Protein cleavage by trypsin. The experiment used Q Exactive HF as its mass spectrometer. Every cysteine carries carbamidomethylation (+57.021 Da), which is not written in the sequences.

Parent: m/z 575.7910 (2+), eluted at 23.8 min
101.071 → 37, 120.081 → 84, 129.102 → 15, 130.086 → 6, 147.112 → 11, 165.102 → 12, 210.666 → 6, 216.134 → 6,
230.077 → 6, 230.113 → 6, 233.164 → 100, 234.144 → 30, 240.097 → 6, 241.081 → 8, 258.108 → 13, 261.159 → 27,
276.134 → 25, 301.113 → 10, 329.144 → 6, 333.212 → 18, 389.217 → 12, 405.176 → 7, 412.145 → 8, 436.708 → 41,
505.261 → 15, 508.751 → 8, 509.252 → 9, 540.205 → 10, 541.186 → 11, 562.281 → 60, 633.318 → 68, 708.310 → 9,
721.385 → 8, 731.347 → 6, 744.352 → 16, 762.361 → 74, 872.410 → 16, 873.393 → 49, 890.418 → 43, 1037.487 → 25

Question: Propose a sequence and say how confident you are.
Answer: IFQEAGGDVSK
Reliability: 99%

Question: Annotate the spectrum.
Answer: y1 147.112 | y2 234.144 | y3 333.212 | y5 505.261 | y6 562.281 | y7 633.318 | y8 762.361 | y9 890.418 | y10 1037.487 | b2 261.159 | b3 389.217 | y1-H2O 129.102 | y1-NH3 130.086 | y2-H2O 216.134 | y8-H2O 744.352 | y9-H2O 872.410 | y9-NH3 873.393 | y9-H2O 2+ 436.708 | a2 233.164 | int. GGD 230.077 | int. QE-CO 230.113 | int. QE-H2O 240.097 | int. QE 258.108 | int. FQ 276.134 | int. AGGD 301.113 | int. QEA 329.144 | int. FQE 405.176 | immonium Q 101.071 | immonium F 120.081

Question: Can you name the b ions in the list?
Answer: b2 and b3.

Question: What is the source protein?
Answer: Phosphotriesterase-related protein-like (LOC116288814, A0A6P8H7Q8, Actinia tenebrosa), residues 216 to 226.

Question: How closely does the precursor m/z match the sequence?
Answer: The m/z calculates to 575.7906, so the error is +0.7 ppm.